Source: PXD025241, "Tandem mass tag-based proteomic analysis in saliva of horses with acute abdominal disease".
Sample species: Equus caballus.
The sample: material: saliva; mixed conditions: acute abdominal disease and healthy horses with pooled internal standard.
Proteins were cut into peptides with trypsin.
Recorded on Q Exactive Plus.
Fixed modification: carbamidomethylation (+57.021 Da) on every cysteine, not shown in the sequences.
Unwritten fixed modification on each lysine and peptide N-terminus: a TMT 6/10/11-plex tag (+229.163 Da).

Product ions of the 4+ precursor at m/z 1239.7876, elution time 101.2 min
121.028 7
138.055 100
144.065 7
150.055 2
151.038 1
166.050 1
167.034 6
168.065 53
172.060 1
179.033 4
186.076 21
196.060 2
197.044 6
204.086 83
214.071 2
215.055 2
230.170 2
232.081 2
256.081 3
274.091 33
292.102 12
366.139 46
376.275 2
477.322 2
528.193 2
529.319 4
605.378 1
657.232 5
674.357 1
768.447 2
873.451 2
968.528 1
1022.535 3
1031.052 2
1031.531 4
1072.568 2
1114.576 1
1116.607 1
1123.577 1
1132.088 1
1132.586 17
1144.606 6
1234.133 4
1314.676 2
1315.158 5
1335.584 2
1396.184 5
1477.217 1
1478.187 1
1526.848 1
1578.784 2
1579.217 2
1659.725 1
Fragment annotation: 376.275 -> y1, 477.322 -> y2, 605.378 -> y3, 768.447 -> y4, 968.528 -> y6, 529.319 -> b3, 1114.576 -> y7-NH3, 1314.676 -> y9-NH3, 138.055 -> ox HexNAc fragment, 144.065 -> ox HexNAc fragment, 168.065 -> ox HexNAc-2H2O, 186.076 -> ox HexNAc-H2O, 204.086 -> ox HexNAc, 274.091 -> ox NeuAc-H2O, 292.102 -> ox NeuAc, 366.139 -> ox HexHexNAc, 528.193 -> ox Hex2HexNAc, 657.232 -> ox HexHexNAcNeuAc, 1031.052 -> Y0++, 1132.586 -> Y1++, 1234.133 -> Y2++, 1315.158 -> Y3++, 1396.184 -> Y4++, 1477.217 -> Y5++, 230.170 -> tag ion
Putative peptide: ALDN(HexNAc5Hex8NeuAc2)SSLYAEYQTK isolated at M+1
Confidence in the match: high
Elemental formula: C196[13C]8H326N26[15N]2O111
Explained intensity: 86%
Backbone bonds with an ion: 6 of 13
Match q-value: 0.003
Observed mass: 4955.121 Da (M+1 peak)
Residues the ladder does not order: A1-D3, N4-Y8, A9-E10